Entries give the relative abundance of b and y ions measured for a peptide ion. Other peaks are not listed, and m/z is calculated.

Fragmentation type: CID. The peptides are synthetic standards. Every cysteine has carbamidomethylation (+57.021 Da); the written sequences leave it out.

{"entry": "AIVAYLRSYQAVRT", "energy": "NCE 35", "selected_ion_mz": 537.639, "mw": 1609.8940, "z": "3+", "data": {"185.128": [70, "b2"], "276.167": [10, "y2"], "284.197": [50, "b3"], "355.234": [50, "b4"], "375.235": [20, "y3"], "394.245": [20, "b7++"], "446.272": [60, "y4"], "490.767": [80, "y8++"], "518.297": [30, "b5"], "519.293": [70, "b9++"], "547.309": [120, "y9++"], "574.331": [90, "y5"], "583.322": [80, "b10++"], "618.840": [40, "b11++"], "628.841": [260, "y10++"], "631.381": [20, "b6"], "664.359": [240, "y11++"], "668.375": [30, "b12++"], "713.894": [999, "y12++"], "746.425": [20, "b13++"], "824.426": [20, "y7"], "874.515": [10, "b8"]}}

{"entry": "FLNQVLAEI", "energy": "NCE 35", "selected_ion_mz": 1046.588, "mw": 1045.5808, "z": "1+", "data": {"375.203": [30, "b3"], "445.266": [20, "y4"], "503.261": [60, "b4"], "544.334": [60, "y5"], "602.330": [320, "b5"], "672.393": [40, "y6"], "715.414": [370, "b6"], "786.451": [719, "b7"], "899.520": [40, "y8"], "915.493": [999, "b8"]}}

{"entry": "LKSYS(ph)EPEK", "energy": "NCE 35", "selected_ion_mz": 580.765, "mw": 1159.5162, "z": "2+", "data": {"242.186": [569, "b2"], "276.155": [40, "y2"], "329.218": [70, "b3"], "330.144": [20, "b5++"], "373.208": [480, "y3"], "394.665": [30, "b6++"], "416.660": [10, "y6++"], "443.191": [20, "b7++"], "492.282": [120, "b4"], "502.251": [290, "y4"], "507.713": [50, "b8++"], "524.223": [250, "y8++"], "659.280": [20, "b5"], "669.249": [130, "y5"], "788.323": [180, "b6"], "832.312": [70, "y6"], "885.375": [20, "b7"], "919.344": [999, "y7"], "1014.418": [110, "b8"]}}